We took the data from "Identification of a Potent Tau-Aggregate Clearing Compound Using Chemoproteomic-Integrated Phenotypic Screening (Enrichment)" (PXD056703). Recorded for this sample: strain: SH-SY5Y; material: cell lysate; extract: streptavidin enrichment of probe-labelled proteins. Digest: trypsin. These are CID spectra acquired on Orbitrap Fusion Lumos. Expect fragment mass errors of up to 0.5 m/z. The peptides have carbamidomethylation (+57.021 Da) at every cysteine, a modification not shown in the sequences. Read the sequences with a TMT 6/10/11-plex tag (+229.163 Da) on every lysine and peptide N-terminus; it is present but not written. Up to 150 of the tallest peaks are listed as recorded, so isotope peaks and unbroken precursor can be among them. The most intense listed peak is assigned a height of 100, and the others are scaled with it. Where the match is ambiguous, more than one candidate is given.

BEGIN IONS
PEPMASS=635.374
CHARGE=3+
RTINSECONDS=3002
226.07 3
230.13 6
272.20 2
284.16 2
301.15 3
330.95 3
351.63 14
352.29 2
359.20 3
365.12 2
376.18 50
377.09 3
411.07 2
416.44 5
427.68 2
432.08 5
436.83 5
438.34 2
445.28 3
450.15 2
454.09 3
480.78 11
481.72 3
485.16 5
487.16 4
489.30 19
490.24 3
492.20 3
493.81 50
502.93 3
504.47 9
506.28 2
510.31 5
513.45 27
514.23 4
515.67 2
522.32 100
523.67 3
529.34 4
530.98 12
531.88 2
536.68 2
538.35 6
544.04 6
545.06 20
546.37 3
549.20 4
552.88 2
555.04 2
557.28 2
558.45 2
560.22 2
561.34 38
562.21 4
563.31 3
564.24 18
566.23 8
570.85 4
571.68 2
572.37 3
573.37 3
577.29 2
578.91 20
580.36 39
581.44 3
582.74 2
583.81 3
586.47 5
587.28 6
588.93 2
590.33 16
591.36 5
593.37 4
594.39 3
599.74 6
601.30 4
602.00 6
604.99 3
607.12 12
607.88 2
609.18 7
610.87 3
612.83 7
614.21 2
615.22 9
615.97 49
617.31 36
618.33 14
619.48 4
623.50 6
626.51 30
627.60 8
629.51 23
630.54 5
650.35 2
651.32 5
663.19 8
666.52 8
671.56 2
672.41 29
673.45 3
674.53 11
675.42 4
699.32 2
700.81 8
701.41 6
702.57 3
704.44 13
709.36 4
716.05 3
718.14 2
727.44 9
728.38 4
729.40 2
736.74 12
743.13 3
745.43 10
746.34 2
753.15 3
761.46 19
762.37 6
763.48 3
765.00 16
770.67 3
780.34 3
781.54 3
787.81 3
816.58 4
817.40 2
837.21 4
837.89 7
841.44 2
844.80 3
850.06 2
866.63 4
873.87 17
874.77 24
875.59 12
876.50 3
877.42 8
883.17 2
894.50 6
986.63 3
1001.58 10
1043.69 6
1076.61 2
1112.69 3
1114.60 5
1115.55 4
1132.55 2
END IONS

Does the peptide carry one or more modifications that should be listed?
No modifications to list.

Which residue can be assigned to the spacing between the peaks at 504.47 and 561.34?
Delta = 56.87; match: glycine (G) (residue mass 57.02).

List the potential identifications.
KDEEQAALGQK
Estimated probability: 99%

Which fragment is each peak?
351.63: b_2++, 376.18: y_1, 377.09: y_1 iso1, 480.78: b_4++, 504.47: y_2, 545.06: b_5++, 561.34: y_3, 562.21: y_3 iso1, 580.36: b_6++, 607.12: b_7-H2O++, 615.97: b_7++, 629.51: p-H2O+++, 672.41: b_8++, 674.53: y_4, 675.42: y_4 iso1, 700.81: b_9++, 745.43: y_5, 746.34: y_5 iso1, 765.00: b_10++, 816.58: y_6, 817.40: y_6 iso1